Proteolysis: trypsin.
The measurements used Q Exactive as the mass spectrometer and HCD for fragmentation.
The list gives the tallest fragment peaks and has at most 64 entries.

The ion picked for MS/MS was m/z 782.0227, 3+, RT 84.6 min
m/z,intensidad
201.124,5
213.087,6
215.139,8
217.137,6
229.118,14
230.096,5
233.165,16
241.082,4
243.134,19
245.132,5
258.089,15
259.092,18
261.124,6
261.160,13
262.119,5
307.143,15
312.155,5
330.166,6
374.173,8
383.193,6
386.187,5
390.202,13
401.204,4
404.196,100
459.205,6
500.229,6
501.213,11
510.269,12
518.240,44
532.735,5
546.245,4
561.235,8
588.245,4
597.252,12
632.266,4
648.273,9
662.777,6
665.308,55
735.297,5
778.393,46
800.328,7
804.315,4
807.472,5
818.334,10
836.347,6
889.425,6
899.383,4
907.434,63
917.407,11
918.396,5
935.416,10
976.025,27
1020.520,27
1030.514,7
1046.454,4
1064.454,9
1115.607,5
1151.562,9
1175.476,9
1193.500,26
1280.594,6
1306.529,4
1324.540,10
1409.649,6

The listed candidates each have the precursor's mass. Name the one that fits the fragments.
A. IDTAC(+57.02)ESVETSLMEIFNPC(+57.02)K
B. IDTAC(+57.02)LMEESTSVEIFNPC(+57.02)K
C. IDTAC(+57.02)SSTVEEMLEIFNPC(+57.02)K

C, sequence IDTAC(+57.02)SSTVEEMLEIFNPC(+57.02)K.

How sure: almost certain, 99%
Peak identities:
  307.143 y2
  404.196 y3
  518.240 y4
  665.308 y5
  778.393 y6
  907.434 y7
  1020.520 y8
  1151.562 y9
  1280.594 y10
  1409.649 y11
  229.118 b2
  330.166 b3
  401.204 b4
  561.235 b5
  648.273 b6
  735.297 b7
  836.347 b8
  935.416 b9
  1064.454 b10
  1193.500 b11
  1324.540 b12
  386.187 y3-H2O
  500.229 y4-H2O
  501.213 y4-NH3
  889.425 y7-H2O
  312.155 b3-H2O
  383.193 b4-H2O
  818.334 b8-H2O
  917.407 b9-H2O
  1046.454 b10-H2O
  1306.529 b12-H2O
  201.124 a2
  215.139 internal LE-CO
  217.137 internal ML-CO
  230.096 internal PC(+57.02)-CO
  233.165 internal IF-CO
  241.082 internal EE-H2O
  243.134 internal LE
  245.132 internal ML
  258.089 internal PC(+57.02)
  259.092 internal EE
  261.160 internal IF
  262.119 internal FN
  374.173 internal EML
  390.202 internal EIF